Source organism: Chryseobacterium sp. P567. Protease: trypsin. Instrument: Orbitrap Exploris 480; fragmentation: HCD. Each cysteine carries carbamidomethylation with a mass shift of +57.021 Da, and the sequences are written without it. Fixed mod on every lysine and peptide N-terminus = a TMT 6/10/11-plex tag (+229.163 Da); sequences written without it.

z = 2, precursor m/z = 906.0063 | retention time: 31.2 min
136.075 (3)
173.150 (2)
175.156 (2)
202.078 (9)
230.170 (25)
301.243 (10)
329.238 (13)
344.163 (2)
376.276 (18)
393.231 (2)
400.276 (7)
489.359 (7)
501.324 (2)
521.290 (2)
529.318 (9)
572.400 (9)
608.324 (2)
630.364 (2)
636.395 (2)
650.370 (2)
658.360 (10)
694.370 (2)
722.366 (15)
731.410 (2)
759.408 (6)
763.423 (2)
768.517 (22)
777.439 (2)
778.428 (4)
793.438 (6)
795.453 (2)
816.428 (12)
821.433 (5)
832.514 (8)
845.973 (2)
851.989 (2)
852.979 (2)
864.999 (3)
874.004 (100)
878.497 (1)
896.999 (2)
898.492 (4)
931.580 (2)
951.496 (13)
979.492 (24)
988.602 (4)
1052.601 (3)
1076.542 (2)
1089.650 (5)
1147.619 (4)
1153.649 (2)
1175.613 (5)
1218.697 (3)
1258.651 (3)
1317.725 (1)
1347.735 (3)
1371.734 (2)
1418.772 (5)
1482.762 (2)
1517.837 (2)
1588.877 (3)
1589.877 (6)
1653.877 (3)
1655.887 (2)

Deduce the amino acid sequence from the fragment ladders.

In neutral form, the 2+ precursor at m/z 906.0063 has a mass of 1809.998 Da.

y ions read from the C-terminal end; the starting point is water plus a proton (19.018):
y1 376.276: +357.258 = K(+229.16)
y2 489.359: +113.083 = L/I
y3 636.395: +147.036 = M(+15.99)
y5 832.514: +196.119 = a gap that could be P + V
y7 1052.601: +220.087 = a gap that could be G + Y
y8 1153.649: +101.048 = T
y(n) 1482.762: +329.113 = a gap of unknown composition
Between the last y ion and the whole peptide (MH+): 328.24 = V with the terminal +229.16

b ions read from the N-terminal end; the starting point is a proton (1.007):
b1 329.238: +328.231 = V with the terminal +229.16
b2 400.276: +71.038 = A
b3 529.318: +129.042 = E
b4 658.360: +129.042 = E
b5 759.408: +101.048 = T
b6 816.428: +57.020 = G
b7 979.492: +163.064 = Y
b8 1076.542: +97.050 = P
b9 1175.613: +99.071 = V
From the last b ion to the whole peptide (MH+ - H2O): 617.38 = a gap of unknown composition

The sequence assigned to this spectrum is VAEETGYPVM(ox)IK, and its computed mass is 1809.995 Da. The mass differences alone cannot distinguish L from I.

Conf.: secure
Ion assignments:
136.075  immonium Y
230.170  whole tag
301.243  a1
329.238  b1
344.163  int. PVM(ox)
376.276  y1
400.276  b2
489.359  y2
501.324  a3
529.318  b3
572.400  y3-CH4SO
630.364  a4
636.395  y3
658.360  b4
731.410  a5
759.408  b5
768.517  y5-CH4SO
816.428  b6
832.514  y5
874.004  parent-CH4SO²⁺
896.999  parent-H2O²⁺
931.580  y6-CH4SO
951.496  a7
979.492  b7
988.602  y7-CH4SO
1052.601  y7
1076.542  b8
1089.650  y8-CH4SO
1147.619  a9
1153.649  y8
1175.613  b9
1218.697  y9-CH4SO
1258.651  b10-CH4SO
1347.735  y10-CH4SO
1371.734  b11-CH4SO
1418.772  y11-CH4SO
1482.762  y11